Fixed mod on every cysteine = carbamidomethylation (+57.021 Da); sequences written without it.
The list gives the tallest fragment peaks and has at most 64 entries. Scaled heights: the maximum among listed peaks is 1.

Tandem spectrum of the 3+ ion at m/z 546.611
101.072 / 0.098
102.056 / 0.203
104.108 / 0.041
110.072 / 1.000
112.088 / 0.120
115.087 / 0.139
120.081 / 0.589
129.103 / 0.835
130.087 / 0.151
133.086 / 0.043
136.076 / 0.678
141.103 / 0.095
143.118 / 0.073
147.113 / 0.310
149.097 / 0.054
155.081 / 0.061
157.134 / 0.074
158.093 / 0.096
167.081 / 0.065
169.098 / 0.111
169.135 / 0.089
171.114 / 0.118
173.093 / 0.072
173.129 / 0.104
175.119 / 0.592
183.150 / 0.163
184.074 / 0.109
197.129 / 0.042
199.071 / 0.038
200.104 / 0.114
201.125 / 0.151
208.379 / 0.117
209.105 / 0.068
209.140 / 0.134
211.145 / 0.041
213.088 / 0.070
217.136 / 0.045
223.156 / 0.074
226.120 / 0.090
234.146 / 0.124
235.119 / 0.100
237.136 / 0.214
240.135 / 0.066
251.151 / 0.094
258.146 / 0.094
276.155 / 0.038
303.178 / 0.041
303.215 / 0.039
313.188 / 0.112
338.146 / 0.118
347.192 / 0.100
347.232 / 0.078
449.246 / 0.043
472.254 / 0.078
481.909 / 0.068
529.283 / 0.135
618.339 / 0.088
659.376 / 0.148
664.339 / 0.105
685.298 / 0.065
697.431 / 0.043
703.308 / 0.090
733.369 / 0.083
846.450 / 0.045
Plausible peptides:
#1 HVSYSEYLAQLAEK (strong)
Modified residues: none | Elemental formula: C74H112N18O24 | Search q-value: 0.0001 | Protein's organism: Neurospora crassa | Order taken from the database: H1-V2, S3-E6, Y7-L8, A9-L11
Peak identities: imm Q = 101.072; imm E = 102.056; imm H = 110.072; y1-H2O = 129.103; y1-NH3 = 130.087; imm Y = 136.076; y1 = 147.113; a2 = 209.140; b2 = 237.136; y2-H2O = 258.146; y2 = 276.155; LAQ internal = 313.188; y3 = 347.192; y6 = 659.376; b6-H2O = 685.298; b6 = 703.308

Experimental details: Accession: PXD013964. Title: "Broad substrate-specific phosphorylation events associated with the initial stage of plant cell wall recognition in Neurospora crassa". Sample origin: Neurospora crassa. Sample conditions: strain: FGSC 2489; genotype: wild type; medium: Vogel's salts, pre-grown on 2% sucrose; treatment: glucomannodextrins; dose: 2 mM; time: 2 minute; extract: IMAC phosphopeptide enrichment. Proteins were subjected to digestion with trypsin. Spectra were acquired on Q Exactive.